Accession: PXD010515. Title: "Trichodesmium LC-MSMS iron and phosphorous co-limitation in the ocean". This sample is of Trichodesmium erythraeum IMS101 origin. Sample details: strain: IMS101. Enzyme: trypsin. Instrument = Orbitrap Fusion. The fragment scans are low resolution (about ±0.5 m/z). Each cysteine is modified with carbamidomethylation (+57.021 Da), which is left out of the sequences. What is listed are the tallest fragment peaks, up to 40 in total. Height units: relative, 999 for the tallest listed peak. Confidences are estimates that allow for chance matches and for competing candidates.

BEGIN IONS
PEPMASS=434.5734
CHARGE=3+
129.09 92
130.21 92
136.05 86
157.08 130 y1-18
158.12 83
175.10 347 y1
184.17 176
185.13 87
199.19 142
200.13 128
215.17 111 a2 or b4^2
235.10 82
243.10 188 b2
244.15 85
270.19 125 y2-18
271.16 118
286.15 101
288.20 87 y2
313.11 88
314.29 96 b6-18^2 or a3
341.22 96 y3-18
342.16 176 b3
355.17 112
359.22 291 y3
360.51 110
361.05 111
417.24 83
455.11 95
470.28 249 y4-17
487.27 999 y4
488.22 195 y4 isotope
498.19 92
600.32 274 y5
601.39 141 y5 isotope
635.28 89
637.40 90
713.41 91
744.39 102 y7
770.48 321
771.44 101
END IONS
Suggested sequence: IEVSESGIQALR (99%)
Modifications: none
Calculated monoisotopic mass: 1300.6987 Da
From protein: Photosystem II protein PsbQ (Tery_1794, Q114M1)
Observed mass: 1300.698 Da